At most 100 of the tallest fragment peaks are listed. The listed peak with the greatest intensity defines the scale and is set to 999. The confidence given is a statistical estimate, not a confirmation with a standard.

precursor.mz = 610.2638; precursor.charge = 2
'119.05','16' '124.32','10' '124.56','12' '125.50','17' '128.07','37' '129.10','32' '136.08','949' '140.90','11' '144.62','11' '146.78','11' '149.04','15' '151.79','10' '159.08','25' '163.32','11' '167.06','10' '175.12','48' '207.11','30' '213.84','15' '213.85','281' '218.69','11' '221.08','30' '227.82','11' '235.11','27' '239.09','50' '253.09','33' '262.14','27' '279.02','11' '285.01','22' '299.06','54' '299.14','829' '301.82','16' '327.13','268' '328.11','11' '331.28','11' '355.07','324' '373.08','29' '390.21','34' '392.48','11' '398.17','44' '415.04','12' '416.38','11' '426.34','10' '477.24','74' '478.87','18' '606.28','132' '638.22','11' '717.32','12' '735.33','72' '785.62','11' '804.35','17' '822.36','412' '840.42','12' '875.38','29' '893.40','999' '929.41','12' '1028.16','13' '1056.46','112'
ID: YYASEESSQR (99%)
Modifications: none; Molecular formula: C51H74N14O21; Monoisotopic mass: 1218.5153 Da; Precursor error: -1.8 ppm; Share of listed intensity explained: 77%; From protein: Slr1122 protein (slr1122, P72645); Taxon: Synechocystis sp.; Order not shown by the fragments: S8-Q9
Fragment assignments: 175.12 is y1 | 390.21 is y3 | 477.24 is y4 | 606.28 is y5 | 735.33 is y6 | 822.36 is y7 | 893.40 is y8 | 1056.46 is y9 | 327.13 is b2 | 398.17 is b3 | 717.32 is y6-H2O | 804.35 is y7-H2O | 875.38 is y8-H2O | 299.14 is a2 | 159.08 is int AS | 207.11 is int YA-CO | 235.11 is int YA | 136.08 is immonium Y

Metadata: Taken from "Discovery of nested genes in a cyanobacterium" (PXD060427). Taxonomy: Synechocystis sp. PCC 6803. Recorded for this sample: strain: PCC 6803 wild type; material: cells; genotype: wild type carrying rhamnose-inducible FLAG-tagged protein plasmid; medium: CD medium, high-density cultivation; time: 24 h after rhamnose induction; extract: anti-FLAG co-immunoprecipitation eluate. The proteins were cleaved with trypsin. Mass spectrometer: Q Exactive HF. The software merged each recognised isotope cluster into one peak at charge 1.